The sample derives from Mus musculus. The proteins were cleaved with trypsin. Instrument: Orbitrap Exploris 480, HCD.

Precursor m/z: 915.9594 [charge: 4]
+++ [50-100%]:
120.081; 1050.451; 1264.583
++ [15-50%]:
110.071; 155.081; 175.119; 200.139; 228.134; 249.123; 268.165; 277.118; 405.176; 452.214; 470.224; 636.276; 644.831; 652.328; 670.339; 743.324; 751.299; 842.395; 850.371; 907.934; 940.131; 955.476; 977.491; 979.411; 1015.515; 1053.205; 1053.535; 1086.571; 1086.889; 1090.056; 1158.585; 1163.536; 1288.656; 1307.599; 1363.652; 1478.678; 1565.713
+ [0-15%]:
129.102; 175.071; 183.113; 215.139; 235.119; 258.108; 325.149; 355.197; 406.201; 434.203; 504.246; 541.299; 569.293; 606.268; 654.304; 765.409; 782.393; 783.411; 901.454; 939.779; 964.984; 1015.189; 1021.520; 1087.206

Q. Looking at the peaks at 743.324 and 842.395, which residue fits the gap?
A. The spacing comes out at 99.071. That corresponds to valine (V), residue mass 99.068.

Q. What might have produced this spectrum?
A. FEQVNLLDSEAVHHLIHDFQPHVIVHC(+57.02)AAER - near certain, 99%

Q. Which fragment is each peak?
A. 110.071 Imm-H; 120.081 Imm-F; 175.119 y1; 249.123 a2; 277.118 b2; 405.176 b3; 504.246 b4; 606.268 y5; 644.831 y11²⁺; 743.324 y6; 782.393 y13²⁺; 842.395 y7; 901.454 y23³⁺; 939.779 y24³⁺; 955.476 y8; 964.984 y16²⁺; 977.491 y25³⁺; 1015.189 y26³⁺; 1015.515 y26³⁺ 13C; 1021.520 y17²⁺; 1053.205 y27³⁺; 1053.535 y27³⁺ 13C; 1090.056 y18²⁺; 1158.585 y19²⁺; 1288.656 y11

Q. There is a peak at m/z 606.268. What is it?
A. Ion y5 is the peak at m/z 606.268: the last 5 residues (CAAER), charge 1+.

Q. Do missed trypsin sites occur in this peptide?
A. Missed sites: 0.